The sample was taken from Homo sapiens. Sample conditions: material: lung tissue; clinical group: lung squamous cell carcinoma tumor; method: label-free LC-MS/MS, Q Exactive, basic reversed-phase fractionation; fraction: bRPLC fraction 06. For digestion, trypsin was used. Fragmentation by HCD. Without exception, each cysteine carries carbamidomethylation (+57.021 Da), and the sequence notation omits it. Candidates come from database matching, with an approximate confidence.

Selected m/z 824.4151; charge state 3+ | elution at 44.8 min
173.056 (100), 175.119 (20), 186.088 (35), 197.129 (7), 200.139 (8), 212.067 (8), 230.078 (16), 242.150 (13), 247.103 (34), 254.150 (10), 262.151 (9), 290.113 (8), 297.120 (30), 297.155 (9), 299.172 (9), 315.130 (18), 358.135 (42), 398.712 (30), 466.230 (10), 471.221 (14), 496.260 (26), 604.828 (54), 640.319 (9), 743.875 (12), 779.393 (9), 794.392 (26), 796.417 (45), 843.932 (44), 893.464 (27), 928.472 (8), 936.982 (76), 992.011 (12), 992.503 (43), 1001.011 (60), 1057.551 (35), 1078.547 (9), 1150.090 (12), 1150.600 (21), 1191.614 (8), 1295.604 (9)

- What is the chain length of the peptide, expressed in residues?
  The peptide is 22 residues long.

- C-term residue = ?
  It is arginine (R).

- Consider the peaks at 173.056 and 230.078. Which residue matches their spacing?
  Measured gap 57.022 versus residue mass 57.021: a match to glycine (G).

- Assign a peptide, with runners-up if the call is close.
  1) (carb)-EGQIQSVVTYDLALDSGRPHSR	confident

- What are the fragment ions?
  175.12 -> y1, 262.15 -> y2, 496.26 -> y4, 796.42 -> y7, 398.71 -> y7++, 604.83 -> y11++, 743.88 -> y13++, 794.39 -> y14++, 843.93 -> y15++, 893.46 -> y16++, 936.98 -> y17++, 1001.01 -> y18++, 1057.55 -> y19++, 1150.09 -> y21++, 173.06 -> b1, 230.08 -> b2, 358.14 -> b3, 471.22 -> b4, 779.39 -> y7-NH3, 1078.55 -> y10-NH3, 1191.61 -> y11-NH3, 928.47 -> y17-NH3++, 992.01 -> y18-H2O++, 992.50 -> y18-NH3++, 212.07 -> b2-H2O, 186.09 -> GQ internal, 242.15 -> QI internal, 299.17 -> GQI internal, 1150.60 -> y21++ M+1

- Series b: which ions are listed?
  b1, b2, b3 and b4.